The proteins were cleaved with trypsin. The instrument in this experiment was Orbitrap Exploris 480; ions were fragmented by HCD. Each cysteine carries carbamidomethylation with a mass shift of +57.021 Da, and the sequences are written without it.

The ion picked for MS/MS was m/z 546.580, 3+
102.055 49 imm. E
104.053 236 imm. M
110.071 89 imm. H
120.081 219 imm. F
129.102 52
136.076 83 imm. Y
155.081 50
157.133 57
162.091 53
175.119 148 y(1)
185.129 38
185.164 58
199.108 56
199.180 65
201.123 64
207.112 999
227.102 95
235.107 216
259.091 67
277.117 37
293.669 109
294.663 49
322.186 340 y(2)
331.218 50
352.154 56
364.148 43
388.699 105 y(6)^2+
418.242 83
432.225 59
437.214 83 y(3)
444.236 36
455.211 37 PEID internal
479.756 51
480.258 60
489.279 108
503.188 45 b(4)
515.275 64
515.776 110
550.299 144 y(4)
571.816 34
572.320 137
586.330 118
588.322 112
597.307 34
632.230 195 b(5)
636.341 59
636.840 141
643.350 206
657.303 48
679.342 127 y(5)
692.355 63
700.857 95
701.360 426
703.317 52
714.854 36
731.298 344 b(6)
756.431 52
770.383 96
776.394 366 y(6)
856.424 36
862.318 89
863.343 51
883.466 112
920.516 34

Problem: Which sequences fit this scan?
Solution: DSYHEVMPEIDFR
Reliability: 99%
Probably mixed in: VSADHFLLLGPAGSVR, charge 3, m/z 546.97; its peaks: 418.242 = y(4), 489.279 = y(5), 586.330 = y(6), 643.350 = y(7), 756.431 = y(8), 770.383 = b(7), 883.466 = b(8)